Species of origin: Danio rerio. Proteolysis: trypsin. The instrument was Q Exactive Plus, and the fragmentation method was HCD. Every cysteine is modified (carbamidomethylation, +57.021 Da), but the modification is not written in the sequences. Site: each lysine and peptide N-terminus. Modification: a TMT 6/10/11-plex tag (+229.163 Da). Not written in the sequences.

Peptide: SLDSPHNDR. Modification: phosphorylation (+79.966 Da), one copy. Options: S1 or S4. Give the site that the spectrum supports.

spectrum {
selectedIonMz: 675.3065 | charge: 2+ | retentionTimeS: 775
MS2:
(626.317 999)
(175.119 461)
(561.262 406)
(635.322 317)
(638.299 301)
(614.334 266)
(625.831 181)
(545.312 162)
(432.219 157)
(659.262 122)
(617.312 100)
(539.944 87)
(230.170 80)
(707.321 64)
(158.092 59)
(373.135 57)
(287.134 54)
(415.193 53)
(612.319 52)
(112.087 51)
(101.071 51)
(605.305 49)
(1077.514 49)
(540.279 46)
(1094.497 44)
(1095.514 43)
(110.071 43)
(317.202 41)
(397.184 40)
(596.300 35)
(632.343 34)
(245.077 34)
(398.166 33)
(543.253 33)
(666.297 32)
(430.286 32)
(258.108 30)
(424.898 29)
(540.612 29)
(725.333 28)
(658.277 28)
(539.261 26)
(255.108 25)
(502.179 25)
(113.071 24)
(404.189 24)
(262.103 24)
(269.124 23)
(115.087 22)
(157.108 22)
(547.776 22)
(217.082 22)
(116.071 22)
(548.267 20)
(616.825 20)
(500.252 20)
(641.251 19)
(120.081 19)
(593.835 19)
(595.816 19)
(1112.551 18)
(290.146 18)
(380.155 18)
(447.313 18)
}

The site is S4, and the peptide is written SLDS[+79.9663]PHNDR. S4, not S1, is consistent with b1+ at 317.202, b2+ at 430.286 and b3+ at 545.312.

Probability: 99%
Ions assigned:
precursor-H3PO4++	626.317
y1+	175.119
y5+	638.299
b4-H3PO4+	614.334
b3+	545.312
tag ion	230.170
y6-H3PO4+	707.321
y1-NH3+	158.092
R-NH3 immonium	112.087
b8-H3PO4+	1077.514
H immonium	110.071
b1+	317.202
precursor-H2O++	666.297
b2+	430.286
b8-H3PO4++	539.261
y3+	404.189
y1-H2O+	157.108
y2+	290.146